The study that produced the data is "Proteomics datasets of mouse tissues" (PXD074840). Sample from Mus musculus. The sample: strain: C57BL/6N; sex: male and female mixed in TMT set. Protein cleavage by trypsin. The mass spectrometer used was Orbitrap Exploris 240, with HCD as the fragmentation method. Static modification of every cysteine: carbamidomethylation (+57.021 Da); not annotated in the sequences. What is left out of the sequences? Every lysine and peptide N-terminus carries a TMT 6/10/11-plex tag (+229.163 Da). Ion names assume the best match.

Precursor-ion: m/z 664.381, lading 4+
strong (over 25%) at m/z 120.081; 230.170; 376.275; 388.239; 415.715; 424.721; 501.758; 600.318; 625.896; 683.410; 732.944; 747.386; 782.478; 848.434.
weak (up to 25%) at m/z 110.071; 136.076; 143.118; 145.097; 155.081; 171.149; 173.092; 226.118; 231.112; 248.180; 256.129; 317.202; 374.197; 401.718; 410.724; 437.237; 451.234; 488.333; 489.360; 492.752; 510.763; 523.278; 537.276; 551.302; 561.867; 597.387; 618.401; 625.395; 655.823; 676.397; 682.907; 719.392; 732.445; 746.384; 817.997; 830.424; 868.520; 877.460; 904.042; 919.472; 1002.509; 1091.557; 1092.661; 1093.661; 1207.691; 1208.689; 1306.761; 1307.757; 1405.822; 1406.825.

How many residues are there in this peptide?
Residues: 19.

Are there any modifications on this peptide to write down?
No reportable modification.

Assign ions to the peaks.
120.08,immonium F
145.10,int(TA-CO)
155.08,int(TA-H2O)
173.09,int(TA)
230.17,intact tag
317.20,b1
376.28,y1
388.24,b2
488.33,y4^2+
489.36,y2
561.87,y5^2+
597.39,y6^2+
600.32,b4
618.40,y3
625.90,y7^2+
683.41,y8^2+
719.39,a5
732.94,y9^2+
747.39,b5
782.48,y10^2+
818.00,y11^2+
830.42,b6-H2O
848.43,b6
868.52,y12^2+
904.04,y13^2+
919.47,b7
1002.51,b8-H2O
1091.56,b9

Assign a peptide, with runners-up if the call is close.
SAPDFTATAVVDGAFKEIK - 99%

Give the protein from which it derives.
Peroxiredoxin-2 (Prdx2, Q61171), residues 11 to 29.

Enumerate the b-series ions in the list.
b1, b2, b4, b5, b6, b7 and b9.